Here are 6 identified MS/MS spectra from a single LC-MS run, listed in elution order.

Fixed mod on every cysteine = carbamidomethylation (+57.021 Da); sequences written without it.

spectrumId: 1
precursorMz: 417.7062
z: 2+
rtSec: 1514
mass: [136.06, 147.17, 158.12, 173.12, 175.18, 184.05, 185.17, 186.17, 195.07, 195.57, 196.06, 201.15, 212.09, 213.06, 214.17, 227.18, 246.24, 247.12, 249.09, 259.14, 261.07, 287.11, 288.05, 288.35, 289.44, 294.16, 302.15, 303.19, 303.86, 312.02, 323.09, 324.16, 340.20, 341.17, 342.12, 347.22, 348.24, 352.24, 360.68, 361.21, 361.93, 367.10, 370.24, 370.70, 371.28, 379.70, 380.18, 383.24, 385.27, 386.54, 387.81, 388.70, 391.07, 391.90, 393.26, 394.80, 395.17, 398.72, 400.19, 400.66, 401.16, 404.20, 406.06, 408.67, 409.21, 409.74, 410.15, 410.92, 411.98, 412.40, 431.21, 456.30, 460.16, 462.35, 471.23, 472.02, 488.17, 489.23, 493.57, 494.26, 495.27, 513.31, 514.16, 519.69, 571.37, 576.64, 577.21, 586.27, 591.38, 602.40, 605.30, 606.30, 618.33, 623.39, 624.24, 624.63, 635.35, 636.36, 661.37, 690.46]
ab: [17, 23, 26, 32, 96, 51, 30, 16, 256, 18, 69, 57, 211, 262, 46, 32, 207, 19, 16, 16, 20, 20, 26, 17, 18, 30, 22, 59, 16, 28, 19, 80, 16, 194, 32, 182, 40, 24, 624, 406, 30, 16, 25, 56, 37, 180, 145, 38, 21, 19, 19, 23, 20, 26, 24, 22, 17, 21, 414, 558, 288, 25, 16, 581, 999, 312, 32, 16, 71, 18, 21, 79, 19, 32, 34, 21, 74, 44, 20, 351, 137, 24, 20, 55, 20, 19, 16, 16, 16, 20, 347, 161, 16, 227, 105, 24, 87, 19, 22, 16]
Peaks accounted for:
- 360.68: y6++
- 408.67: precursor-H2O++
- 494.26: y4
- 195.07: b2-NH3
- 623.39: y5
- 212.09: b2
- 246.24: y2
- 341.17: b3
- 347.22: y3
- 495.27: y4 13C
- 624.24: y5 13C
- 175.18: y1
- 324.16: b3-NH3
- 488.17: b4
- 184.05: a2
- 471.23: b4-NH3
- 158.12: y1-NH3
- 571.37: b5-H2O
Top candidate: NPEFTAR, firm
Share of listed intensity explained: 36%; Bonds covered: 6 of 6; Protein's organism: Prymnesium parvum; Observed mass: 833.398 Da

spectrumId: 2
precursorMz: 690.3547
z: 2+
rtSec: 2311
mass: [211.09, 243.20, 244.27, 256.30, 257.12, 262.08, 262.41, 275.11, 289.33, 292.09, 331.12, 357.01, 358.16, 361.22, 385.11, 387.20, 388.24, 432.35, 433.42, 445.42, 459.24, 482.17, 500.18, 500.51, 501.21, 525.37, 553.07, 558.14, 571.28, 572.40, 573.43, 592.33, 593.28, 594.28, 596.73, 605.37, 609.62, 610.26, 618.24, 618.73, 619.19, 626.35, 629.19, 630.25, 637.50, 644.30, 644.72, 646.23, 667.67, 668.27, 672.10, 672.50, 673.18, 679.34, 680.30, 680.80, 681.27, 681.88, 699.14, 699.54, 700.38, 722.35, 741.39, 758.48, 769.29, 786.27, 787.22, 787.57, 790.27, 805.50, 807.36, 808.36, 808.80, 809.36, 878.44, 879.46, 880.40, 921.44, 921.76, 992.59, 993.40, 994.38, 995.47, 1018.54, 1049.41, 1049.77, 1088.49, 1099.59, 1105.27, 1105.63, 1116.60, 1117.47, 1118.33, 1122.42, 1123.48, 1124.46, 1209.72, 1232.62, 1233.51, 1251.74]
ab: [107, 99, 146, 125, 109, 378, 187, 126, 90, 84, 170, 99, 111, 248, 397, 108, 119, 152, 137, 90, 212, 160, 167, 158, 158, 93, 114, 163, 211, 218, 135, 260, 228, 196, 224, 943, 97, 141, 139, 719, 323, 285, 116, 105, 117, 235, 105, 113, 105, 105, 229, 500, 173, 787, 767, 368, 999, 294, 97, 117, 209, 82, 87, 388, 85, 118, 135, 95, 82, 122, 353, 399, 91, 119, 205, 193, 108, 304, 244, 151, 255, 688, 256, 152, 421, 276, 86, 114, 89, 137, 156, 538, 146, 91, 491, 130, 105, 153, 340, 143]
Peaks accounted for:
- 681.27: precursor-H2O++
- 605.37: y11++
- 1049.41: y10
- 758.48: y7
- 807.36: b8
- 1233.51: b12
- 921.44: y8 or b9
- 644.30: y6
- 459.24: b5 or y4
- 331.12: b3
- 992.59: y9
- 1105.63: b11
- 275.11: y2
- 388.24: y3 or b4
- 1209.72: y11
- 1088.49: b11-NH3
- 790.27: b8-NH3
Top candidate: GLCGAYNANAIKK, firm
Share of listed intensity explained: 23%; Bonds covered: 8 of 12; Protein's organism: Prymnesium parvum; Observed mass: 1378.695 Da

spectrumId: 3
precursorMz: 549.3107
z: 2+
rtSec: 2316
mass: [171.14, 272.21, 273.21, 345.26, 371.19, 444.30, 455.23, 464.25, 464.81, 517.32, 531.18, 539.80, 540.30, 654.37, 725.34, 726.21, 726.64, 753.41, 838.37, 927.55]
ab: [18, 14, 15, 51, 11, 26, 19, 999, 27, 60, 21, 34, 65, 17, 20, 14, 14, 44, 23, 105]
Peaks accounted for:
- 464.25: y9++
- 927.55: y9
- 540.30: precursor-H2O++
- 345.26: y3
- 753.41: b8
- 444.30: y4
- 725.34: a8
- 171.14: b2
- 654.37: b7
Top candidate: AVPEGTVVPTK, good
Share of listed intensity explained: 84%; Bonds covered: 3 of 10; Protein's organism: Prymnesium parvum; Observed mass: 1096.607 Da

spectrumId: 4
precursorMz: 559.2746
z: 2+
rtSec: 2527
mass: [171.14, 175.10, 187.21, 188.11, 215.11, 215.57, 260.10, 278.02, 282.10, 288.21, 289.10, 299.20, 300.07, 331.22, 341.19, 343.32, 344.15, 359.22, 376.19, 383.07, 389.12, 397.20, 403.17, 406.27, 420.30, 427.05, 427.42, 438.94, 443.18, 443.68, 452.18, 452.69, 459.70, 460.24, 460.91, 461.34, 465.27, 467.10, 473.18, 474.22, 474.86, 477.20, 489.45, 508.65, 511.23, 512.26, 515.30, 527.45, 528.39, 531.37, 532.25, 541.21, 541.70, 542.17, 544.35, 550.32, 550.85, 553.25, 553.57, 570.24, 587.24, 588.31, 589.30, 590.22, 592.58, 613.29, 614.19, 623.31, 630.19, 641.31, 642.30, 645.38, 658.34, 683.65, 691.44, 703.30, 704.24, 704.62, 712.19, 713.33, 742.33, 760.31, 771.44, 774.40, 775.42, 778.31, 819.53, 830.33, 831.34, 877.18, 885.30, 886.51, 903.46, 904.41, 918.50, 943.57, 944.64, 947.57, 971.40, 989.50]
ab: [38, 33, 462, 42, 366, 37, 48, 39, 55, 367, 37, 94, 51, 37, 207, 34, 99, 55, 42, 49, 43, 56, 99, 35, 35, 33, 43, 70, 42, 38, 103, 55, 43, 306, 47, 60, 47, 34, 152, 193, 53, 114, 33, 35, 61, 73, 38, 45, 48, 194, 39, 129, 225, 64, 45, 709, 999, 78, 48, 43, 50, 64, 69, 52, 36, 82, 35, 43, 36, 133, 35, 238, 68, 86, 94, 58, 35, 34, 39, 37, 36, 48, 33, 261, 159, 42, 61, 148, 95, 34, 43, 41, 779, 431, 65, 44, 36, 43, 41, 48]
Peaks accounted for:
- 903.46: y8
- 550.32: precursor-H2O++
- 187.21: a2
- 904.41: y8 13C
- 288.21: y2
- 215.11: b2
- 460.24: y4
- 774.40: y7
- 645.38: y6
- 531.37: y5
- 775.42: y7 13C
- 473.18: b4
- 830.33: b8
- 641.31: b6-NH3
- 452.18: y8++
- 344.15: b3
- 403.17: y3
- 831.34: b8 13C
- 658.34: b6
- 587.24: b5
- 570.24: b5-NH3
- 532.25: y5 13C
- 642.30: b6-NH3 13C
- 175.10: y1
Top candidate: TLEENAGDLR, firm
Share of listed intensity explained: 51%; Bonds covered: 8 of 9; Protein's organism: Prymnesium parvum; Observed mass: 1116.535 Da

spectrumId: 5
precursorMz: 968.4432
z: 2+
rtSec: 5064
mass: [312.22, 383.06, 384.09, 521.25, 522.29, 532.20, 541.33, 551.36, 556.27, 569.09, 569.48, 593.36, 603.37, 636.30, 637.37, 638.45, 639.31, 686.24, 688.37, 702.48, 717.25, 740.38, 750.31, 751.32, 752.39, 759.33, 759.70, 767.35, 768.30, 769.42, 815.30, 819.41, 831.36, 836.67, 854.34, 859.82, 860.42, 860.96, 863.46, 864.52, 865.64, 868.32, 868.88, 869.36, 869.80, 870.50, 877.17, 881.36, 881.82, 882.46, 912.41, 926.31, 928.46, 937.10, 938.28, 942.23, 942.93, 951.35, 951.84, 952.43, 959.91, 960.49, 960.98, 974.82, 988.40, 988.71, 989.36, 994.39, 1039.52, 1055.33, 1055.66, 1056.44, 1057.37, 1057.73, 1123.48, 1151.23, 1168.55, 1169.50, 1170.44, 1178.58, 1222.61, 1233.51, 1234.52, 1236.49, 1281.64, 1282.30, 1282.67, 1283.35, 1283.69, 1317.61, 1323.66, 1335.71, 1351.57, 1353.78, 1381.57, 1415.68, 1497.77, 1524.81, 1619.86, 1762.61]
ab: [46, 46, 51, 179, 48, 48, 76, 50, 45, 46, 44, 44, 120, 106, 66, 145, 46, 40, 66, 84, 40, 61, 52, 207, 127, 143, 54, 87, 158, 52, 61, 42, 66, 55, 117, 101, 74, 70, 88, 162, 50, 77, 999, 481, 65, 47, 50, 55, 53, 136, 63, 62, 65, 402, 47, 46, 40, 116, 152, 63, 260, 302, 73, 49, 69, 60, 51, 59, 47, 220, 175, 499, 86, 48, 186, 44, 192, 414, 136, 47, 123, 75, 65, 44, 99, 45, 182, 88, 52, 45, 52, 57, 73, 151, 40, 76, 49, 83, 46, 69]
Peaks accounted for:
- 868.88: y16++
- 1169.50: b12
- 1055.33: y9
- 751.32: b8-NH3
- 1168.55: y10
- 1282.67: b13-H2O
- 521.25: y4
- 864.52: b9-NH3
- 768.30: b8
- 638.45: b7-NH3
- 1170.44: b12 13C
- 752.39: b8-NH3 13C
- 854.34: y7
- 951.35: y8-NH3 or b10-NH3
- 636.30: y5
- 1281.64: y11
- 863.46: b9-H2O
- 767.35: y6
- 1415.68: b14
- 740.38: a8
- 881.36: b9
- 769.42: b8 13C
- 865.64: b9-NH3 13C
- 522.29: y4 13C
- 639.31: b7-NH3 13C
- 556.27: a6
Top candidate: LSPDGNALLSNSMDNTMR, firm
Share of listed intensity explained: 39%; Bonds covered: 8 of 17; Protein's organism: Prymnesium parvum; Observed mass: 1934.872 Da

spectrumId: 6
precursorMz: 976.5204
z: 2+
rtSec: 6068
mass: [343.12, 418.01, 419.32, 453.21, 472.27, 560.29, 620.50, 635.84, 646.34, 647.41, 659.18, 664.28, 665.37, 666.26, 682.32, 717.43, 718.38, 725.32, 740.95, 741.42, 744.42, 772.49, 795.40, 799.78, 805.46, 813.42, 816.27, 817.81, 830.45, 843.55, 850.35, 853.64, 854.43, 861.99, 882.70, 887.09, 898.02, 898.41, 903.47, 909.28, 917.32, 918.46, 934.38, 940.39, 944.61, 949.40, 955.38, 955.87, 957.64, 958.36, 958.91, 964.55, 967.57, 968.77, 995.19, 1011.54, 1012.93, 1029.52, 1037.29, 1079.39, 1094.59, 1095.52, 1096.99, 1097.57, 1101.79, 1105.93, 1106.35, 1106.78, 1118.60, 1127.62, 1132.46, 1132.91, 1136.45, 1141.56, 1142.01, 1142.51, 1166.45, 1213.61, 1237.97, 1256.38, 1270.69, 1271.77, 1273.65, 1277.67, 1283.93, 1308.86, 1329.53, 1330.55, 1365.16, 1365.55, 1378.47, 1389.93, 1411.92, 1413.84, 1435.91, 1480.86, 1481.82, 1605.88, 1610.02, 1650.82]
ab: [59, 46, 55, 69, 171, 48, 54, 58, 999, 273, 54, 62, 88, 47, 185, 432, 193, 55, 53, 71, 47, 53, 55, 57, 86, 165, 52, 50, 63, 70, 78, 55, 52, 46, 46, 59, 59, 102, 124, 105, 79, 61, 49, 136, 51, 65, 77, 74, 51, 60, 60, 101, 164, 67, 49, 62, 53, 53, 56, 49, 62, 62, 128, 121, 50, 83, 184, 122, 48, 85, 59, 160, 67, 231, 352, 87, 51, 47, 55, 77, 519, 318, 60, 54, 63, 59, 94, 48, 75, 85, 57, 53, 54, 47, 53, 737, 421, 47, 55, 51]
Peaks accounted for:
- 1480.86: y16
- 1270.69: y14
- 1481.82: y16 13C
- 1271.77: y14 13C
- 682.32: b6
- 472.27: b4
- 967.57: precursor-H2O++
- 964.55: b9-NH3
- 665.37: b6-NH3
- 805.46: y17++
- 843.55: y9
- 664.28: b6-H2O
- 343.12: b3
- 1610.02: y17
- 772.49: y8
- 1435.91: b15
- 1605.88: b17
- 666.26: b6-NH3 13C
Top candidate: TQLEPLPSDGAALAAAVTAR, firm
Share of listed intensity explained: 29%; Bonds covered: 7 of 19; Protein's organism: Prymnesium parvum; Observed mass: 1951.026 Da

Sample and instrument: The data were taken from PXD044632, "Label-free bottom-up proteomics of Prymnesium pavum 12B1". In terms of species, the sample is from Prymnesium parvum. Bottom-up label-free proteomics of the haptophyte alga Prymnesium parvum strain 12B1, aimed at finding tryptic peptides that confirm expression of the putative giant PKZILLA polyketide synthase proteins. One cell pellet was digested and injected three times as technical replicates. Recorded for this sample: strain: 12B1; material: lyophilized cell pellet; extract: tryptic peptides (urea/SDS lysate). For digestion, trypsin was used. Fragmentation: CID; instrument: Orbitrap Fusion. Fragment tolerance: 0.5 m/z.